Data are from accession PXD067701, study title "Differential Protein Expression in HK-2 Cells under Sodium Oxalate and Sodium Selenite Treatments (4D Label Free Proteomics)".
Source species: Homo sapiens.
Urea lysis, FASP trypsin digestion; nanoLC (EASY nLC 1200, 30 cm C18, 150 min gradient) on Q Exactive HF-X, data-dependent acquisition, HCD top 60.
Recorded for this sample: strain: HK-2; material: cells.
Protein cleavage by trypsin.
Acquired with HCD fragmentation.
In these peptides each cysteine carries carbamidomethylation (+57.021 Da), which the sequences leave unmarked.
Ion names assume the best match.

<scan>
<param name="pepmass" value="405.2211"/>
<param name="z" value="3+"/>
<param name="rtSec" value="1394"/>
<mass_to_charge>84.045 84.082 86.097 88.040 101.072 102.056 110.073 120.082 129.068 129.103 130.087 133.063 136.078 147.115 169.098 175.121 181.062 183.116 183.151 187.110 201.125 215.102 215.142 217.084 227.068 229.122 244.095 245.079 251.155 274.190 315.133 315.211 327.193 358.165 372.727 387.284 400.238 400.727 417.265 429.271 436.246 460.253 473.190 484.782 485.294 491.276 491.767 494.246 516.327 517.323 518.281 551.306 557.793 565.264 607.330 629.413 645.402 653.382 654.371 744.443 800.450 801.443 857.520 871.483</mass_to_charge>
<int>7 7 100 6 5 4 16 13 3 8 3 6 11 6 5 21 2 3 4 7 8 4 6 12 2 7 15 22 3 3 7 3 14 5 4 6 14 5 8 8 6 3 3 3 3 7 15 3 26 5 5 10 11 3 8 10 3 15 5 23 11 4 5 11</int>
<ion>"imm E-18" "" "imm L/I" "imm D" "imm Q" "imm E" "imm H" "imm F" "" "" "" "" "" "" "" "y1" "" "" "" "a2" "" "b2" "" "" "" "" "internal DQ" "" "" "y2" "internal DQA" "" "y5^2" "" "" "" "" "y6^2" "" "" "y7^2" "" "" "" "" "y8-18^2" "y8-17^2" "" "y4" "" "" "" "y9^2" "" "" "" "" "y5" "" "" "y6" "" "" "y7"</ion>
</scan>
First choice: VDQAFHELVR
Est. probability: 99%
Competing matches: nothing close
Modifications: none
Theoretical neutral mass: 1212.6251 Da
Error: +13.4 ppm
Explained intensity: 56%
Measured neutral mass: 1212.641 Da
Termini: one end was not made by the enzyme
Residues whose order the peaks leave open: E7-L8